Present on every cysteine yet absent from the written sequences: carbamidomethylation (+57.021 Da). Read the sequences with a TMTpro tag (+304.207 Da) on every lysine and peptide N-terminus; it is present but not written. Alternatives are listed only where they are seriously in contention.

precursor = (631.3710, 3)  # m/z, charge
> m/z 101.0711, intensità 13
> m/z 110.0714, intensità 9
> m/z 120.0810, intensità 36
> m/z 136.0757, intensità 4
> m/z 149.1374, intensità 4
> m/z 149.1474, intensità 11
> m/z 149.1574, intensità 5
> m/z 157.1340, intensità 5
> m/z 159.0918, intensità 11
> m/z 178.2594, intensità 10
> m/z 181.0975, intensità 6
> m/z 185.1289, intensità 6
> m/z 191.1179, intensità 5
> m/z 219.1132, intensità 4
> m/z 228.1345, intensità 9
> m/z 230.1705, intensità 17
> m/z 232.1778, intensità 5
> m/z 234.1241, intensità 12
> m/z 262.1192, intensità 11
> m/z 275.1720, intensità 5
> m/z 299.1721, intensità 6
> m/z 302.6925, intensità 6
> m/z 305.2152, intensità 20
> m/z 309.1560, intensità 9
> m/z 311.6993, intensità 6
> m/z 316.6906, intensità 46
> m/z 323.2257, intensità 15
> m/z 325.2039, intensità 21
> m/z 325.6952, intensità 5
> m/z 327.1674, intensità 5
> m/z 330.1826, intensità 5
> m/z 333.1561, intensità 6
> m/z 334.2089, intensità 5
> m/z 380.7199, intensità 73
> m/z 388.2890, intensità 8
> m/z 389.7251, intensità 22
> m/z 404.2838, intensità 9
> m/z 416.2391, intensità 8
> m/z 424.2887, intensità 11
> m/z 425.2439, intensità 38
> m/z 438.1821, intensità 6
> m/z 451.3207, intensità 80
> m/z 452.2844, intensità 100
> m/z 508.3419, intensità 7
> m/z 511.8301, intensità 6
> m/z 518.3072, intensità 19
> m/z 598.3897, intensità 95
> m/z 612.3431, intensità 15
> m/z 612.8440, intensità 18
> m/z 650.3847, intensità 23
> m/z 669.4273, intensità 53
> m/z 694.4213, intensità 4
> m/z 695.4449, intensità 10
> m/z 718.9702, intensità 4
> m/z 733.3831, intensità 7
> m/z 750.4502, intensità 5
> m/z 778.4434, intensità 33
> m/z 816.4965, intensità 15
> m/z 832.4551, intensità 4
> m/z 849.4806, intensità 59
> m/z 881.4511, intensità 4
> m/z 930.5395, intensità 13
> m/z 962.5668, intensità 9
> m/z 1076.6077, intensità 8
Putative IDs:
* FPTQALNFAFK (99%)
PTMs: only the fixed ones
Formula: C79[13C]14H140N16[15N]4O21
Precursor mass error: +3.1 ppm
Bond coverage: 9 of 10
Assigned peaks:
- imm(Q), 101.0711
- imm(F), 120.0810
- AL-CO internal, 157.1340
- AL internal, 185.1289
- FA-CO internal, 191.1179
- FA internal, 219.1132
- LN internal, 228.1345
- NF-CO internal, 234.1241
- NF internal, 262.1192
- ALN internal, 299.1721
- intact tag, 305.2152
- PTQ-H2O internal, 309.1560
- PTQ internal, 327.1674
- NFA internal, 333.1561
- a1, 424.2887
- y1, 451.3207
- b1, 452.2844
- y2, 598.3897
- b3, 650.3847
- y3, 669.4273
- a4, 750.4502
- b4, 778.4434
- y4, 816.4965
- b5-NH3, 832.4551
- b5, 849.4806
- y5, 930.5395
- b6, 962.5668
- b7, 1076.6077

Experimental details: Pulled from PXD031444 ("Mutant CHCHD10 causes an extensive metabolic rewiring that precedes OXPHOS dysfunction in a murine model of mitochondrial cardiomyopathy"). Organism: Mus musculus. The sample: material: heart. Cleaved with trypsin. Run on Orbitrap Fusion Lumos, fragmented with HCD.